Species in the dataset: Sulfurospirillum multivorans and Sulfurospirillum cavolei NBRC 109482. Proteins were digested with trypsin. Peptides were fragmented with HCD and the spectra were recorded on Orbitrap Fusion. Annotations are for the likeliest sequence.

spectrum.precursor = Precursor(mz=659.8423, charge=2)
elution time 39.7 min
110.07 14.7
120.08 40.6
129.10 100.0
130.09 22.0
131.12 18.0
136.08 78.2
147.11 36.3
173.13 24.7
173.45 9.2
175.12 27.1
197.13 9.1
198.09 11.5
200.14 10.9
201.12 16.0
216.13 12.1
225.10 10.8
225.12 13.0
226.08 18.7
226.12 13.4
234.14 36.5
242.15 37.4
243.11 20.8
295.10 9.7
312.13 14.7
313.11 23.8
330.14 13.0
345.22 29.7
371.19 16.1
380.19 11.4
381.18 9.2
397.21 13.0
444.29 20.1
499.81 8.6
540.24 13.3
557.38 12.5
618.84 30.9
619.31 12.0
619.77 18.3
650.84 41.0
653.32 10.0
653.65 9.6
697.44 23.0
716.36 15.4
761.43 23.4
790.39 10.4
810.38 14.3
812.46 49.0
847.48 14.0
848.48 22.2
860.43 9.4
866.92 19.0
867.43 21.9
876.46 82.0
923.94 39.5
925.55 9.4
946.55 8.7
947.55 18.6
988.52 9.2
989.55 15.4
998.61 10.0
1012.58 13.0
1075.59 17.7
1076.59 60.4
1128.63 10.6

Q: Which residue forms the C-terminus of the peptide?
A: The residue is arginine (R).

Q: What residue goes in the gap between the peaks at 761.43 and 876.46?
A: Gap 115.03: asparagine (N) with deamidation, residue mass 115.03.

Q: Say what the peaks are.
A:
175.12  y1+
345.22  y3+
444.29  y4+
557.38  y5+
761.43  y7+
876.46  y8+
989.55  y9+
243.11  b2+
330.14  b3+
697.44  y7-CH4SO+
812.46  y8-CH4SO+
925.55  y9-CH4SO+
1012.58  y10-CH4SO+
225.10  b2-H2O+
226.08  b2-NH3+
312.13  b3-H2O+
313.11  b3-NH3+
540.24  b5-H2O+
650.84  p-H2O++

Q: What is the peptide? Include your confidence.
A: QNSLN(deam)GM(ox)IVAVR (confidence 0.99)

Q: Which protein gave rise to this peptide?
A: 2,3,4,5-tetrahydropyridine-2,6-dicarboxylate N-succinyltransferase (dapD, A0AA86E3B5, Sulfurospirillum multivorans), residues 382 to 393.